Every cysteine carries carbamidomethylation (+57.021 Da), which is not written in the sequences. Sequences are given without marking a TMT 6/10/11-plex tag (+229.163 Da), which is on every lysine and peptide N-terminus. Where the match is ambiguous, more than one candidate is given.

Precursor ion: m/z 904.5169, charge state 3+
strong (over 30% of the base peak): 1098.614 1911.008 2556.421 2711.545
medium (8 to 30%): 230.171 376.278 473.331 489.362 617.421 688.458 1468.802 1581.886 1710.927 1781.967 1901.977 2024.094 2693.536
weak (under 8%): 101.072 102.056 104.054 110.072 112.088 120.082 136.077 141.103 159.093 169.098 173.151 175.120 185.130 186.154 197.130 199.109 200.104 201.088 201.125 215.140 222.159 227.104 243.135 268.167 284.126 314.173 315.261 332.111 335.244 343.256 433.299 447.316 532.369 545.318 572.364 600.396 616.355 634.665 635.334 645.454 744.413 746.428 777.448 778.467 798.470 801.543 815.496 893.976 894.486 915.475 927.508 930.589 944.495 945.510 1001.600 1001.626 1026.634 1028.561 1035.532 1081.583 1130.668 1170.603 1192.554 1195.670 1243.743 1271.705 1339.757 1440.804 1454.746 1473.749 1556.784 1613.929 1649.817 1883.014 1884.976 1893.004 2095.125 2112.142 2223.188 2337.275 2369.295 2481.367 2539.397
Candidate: IGATSRPADIQELEAEIAQLK
Assignment confidence: almost certain, 99%
Modified residues: only the fixed ones; Calculated mass: 2710.5271 Da; Error: +0.7 ppm; Intensity explained: 70%; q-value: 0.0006; From protein: ATP-dependent Clp protease ATP-binding subunit (clpC2, Q0K1F3); Species: Cupriavidus necator
Assigned peaks:
m/z 101.072: immonium Q
m/z 102.056: immonium E
m/z 112.088: immonium R-NH3
m/z 141.103: internal PA-CO
m/z 169.098: internal PA
m/z 185.130: internal IA
m/z 200.104: internal AQ
m/z 201.088: internal EA
m/z 215.140: internal EL-CO
m/z 230.171: tag ion
m/z 243.135: internal EL
m/z 284.126: internal PAD
m/z 314.173: internal LEA
m/z 315.261: a1
m/z 343.256: b1
m/z 376.278: y1
m/z 489.362: y2
m/z 572.364: b4
m/z 600.396: y3-NH3
m/z 617.421: y3
m/z 688.458: y4
m/z 798.470: b6-NH3
m/z 801.543: y5
m/z 815.496: b6
m/z 930.589: y6
m/z 1001.626: y7
m/z 1081.583: b9-NH3
m/z 1098.614: b9
m/z 1130.668: y8
m/z 1243.743: y9
m/z 1339.757: b11
m/z 1440.804: a12
m/z 1468.802: b12
m/z 1581.886: b13
m/z 1613.929: y12
m/z 1710.927: b14
m/z 1781.967: b15
m/z 1883.014: a16
m/z 1893.004: b16-H2O
m/z 1911.008: b16
m/z 2024.094: b17
m/z 2095.125: b18
m/z 2223.188: b19
m/z 2369.295: y20
m/z 2711.545: parent

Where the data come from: The specimen is from Cupriavidus necator H16. Sample details: strain: H16; material: cells. Cleaved with trypsin. The peptides were measured on Q Exactive. The software merged each recognised isotope cluster into one peak at charge 1.